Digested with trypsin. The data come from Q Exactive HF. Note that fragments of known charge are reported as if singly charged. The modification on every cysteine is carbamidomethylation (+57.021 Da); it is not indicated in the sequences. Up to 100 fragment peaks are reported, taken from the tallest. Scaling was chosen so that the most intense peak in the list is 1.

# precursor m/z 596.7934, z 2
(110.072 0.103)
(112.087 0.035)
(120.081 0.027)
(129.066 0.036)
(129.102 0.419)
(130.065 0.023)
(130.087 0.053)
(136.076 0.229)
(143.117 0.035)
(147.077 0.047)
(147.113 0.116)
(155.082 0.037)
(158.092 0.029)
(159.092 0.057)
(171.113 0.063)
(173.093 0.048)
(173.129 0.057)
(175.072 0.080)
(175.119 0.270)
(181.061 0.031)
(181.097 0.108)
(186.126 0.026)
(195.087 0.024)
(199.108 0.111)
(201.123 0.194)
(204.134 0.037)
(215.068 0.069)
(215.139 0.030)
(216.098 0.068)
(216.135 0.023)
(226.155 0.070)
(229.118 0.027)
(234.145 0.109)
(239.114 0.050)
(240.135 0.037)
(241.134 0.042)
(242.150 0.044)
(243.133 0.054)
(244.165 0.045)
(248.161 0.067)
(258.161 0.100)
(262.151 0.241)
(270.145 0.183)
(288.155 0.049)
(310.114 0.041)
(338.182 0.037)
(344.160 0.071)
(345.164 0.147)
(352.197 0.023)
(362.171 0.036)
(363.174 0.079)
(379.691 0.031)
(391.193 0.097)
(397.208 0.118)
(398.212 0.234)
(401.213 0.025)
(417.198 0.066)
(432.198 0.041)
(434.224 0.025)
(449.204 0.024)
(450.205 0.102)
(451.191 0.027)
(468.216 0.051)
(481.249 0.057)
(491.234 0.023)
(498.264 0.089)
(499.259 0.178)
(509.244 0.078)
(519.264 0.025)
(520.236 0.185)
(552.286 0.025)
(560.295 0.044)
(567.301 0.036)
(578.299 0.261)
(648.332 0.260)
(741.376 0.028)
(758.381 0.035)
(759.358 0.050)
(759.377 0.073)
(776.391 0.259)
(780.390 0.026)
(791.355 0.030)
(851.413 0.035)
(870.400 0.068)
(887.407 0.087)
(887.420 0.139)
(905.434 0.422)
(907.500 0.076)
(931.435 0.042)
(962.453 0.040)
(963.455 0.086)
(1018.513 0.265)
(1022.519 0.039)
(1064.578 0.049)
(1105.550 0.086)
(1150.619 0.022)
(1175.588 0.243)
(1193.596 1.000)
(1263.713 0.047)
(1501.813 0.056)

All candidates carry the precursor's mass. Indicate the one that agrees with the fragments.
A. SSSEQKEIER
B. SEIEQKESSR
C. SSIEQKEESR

Selected: C, SSIEQKEESR. For the b and y ions, the match counts are 4 for A, 4 for B and 13 for C.

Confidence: 99%
Marked peaks: imm R-17 112.087; a2 147.077; y1-17 158.092; b2 175.072; y1 175.119; y2 262.151; b3-18 270.145; b3 288.155; y6-18(2+) 379.691; y3 391.193; b4 417.198; y4 520.236; y5 648.332; y6-18 758.381; y6-17 759.358; y6 776.391; y7-18 887.420; y7 905.434; b8 931.435; y8 1018.513; y9 1105.550